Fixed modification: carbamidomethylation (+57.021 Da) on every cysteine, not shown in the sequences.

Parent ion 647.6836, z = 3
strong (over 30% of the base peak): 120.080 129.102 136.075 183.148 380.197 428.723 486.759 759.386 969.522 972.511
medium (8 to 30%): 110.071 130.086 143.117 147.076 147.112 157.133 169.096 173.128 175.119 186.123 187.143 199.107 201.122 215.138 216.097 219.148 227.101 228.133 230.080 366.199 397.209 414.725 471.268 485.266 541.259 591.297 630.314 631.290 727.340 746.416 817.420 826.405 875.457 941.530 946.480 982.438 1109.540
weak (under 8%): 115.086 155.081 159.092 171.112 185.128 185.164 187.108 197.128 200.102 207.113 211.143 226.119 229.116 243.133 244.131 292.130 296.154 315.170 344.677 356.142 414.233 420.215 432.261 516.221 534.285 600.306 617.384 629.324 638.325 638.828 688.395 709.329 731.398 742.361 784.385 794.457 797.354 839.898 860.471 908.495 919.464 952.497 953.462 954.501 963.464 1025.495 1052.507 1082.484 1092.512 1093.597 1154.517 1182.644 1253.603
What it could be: {"KGPNHGPAPIPEEGKWVK": "99%"}
PTMs: none | Elemental formula: C89H137N25O24 | Calculated monoisotopic mass: 1940.0268 Da | Backbone bonds with an ion: 10 of 17 | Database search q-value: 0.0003
Ions assigned: 147.112 y1; 432.261 y3; 746.416 y6; 875.457 y7; 972.511 y8; 486.759 y8++; 1182.644 y10; 186.123 b2; 591.297 b6; 296.154 b6++; 344.677 b7++; 759.386 b8; 380.197 b8++; 428.723 b9++; 969.522 b10; 485.266 b10++; 129.102 y1-H2O; 130.086 y1-NH3; 954.501 y8-H2O; 169.096 b2-NH3; 742.361 b8-NH3; 952.497 b10-NH3; 941.530 a10; 226.119 GPA internal; 356.142 PEE internal; 471.268 GKWV internal; 541.259 PEEGK internal; 727.340 PEEGKW internal; 110.071 Imm-H; 159.092 Imm-W

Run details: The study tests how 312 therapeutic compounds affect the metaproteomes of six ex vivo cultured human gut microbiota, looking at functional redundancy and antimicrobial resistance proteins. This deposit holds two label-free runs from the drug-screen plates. Sample conditions: organism: human gut metagenome; material: feces (ex vivo cultured gut microbiota). The proteins had been digested by trypsin. The instrument was Orbitrap Exploris 480, and the fragmentation method was HCD.